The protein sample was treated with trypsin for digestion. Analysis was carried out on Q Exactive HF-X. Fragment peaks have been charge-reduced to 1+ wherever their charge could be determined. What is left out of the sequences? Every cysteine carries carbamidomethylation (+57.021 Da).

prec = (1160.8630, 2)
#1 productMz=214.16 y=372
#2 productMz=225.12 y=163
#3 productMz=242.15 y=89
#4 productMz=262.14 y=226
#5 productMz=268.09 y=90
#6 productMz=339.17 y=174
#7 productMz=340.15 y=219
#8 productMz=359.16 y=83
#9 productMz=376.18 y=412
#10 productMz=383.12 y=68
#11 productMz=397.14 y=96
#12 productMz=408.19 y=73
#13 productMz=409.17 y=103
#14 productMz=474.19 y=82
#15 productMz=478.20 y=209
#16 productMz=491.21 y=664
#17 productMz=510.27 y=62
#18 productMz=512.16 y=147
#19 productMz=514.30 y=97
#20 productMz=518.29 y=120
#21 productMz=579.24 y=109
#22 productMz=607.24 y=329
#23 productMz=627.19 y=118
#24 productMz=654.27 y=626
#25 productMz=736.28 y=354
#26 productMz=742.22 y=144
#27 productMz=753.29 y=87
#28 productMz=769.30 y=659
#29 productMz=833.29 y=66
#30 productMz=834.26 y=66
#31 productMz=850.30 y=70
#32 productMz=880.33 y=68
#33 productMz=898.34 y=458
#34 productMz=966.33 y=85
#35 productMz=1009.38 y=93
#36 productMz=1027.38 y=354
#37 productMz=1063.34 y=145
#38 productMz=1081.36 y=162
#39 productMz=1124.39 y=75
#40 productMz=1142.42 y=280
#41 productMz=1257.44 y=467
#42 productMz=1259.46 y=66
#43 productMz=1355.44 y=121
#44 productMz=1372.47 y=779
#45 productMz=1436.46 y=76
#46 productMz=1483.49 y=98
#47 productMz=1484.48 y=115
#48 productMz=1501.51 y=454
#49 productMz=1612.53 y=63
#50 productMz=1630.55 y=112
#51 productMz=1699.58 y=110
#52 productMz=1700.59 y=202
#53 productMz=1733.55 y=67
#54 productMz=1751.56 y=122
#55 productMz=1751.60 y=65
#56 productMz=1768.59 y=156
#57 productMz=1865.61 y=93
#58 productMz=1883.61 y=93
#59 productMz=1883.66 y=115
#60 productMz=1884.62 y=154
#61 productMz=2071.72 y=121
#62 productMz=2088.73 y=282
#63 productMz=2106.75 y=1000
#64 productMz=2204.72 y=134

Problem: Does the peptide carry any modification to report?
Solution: Modified: yes (phosphorylation on S4 and phosphorylation on S5).

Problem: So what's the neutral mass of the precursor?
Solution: 2319.711 Da; that is (m/z − 1.00728) times 2.

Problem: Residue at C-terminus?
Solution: Lysine (K).

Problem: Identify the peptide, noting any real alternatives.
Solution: QIDS[Phospho]S[Phospho]EEDDDEEDYDNDK
Assignment confidence: 0.99

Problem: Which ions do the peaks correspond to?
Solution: y2 (262.14), y3 (376.18), y4 (491.21), y5 (654.27), y6 (769.30), y7 (898.34), y8 (1027.38), y9 (1142.42), y10 (1257.44), y11 (1372.47), y12 (1501.51), y13 (1630.55), b2 (242.15), y3-NH3 (359.16), y4-NH3 (474.19), y7-H2O (880.33), y8-H2O (1009.38), y9-H2O (1124.39), y11-NH3 (1355.44), y12-H2O (1483.49), y12-NH3 (1484.48), y14-H3PO4 (1699.58), b2-NH3 (225.12), b3-H2O (339.17), b3-NH3 (340.15), a2 (214.16), y14-H3PO4 M+1 (1700.59)

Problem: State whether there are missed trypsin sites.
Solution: No missed cleavages.

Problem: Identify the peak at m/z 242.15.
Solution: It is b2 at m/z 242.15: the first 2 residues (QI), charge 1+.

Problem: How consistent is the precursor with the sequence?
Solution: Theoretical m/z 1160.8623; mass error +0.6 ppm.

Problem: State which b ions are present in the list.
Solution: b2.